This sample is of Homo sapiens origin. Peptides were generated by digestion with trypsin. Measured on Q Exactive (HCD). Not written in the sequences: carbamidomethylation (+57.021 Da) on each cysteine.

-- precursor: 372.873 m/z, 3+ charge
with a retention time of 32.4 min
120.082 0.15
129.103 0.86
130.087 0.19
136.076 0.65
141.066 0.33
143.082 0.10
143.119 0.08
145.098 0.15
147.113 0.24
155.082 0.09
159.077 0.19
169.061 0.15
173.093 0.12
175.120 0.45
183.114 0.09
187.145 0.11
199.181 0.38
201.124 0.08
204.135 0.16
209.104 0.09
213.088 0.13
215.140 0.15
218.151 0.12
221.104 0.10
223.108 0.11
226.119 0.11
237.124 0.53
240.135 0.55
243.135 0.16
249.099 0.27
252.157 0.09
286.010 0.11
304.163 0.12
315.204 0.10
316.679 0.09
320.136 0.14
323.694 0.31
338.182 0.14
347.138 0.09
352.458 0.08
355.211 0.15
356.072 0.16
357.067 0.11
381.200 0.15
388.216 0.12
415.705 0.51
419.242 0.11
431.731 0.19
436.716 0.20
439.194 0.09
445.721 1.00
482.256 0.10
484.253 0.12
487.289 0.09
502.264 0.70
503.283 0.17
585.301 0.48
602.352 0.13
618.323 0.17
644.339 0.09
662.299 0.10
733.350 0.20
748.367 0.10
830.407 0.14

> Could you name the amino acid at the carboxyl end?
R = arginine.

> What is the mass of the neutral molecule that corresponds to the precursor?
1115.597 Da, i.e. (m/z − 1.00728) × 3.

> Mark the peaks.
175.120 [y1], 252.157 [y4(2+)], 316.679 [y5(2+)], 381.200 [y6(2+)], 445.721 [y7(2+)], 502.264 [y8(2+)], 436.716 [y7-H2O(2+)], 199.181 [a2]

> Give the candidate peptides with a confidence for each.
LIEEETARR (0.99)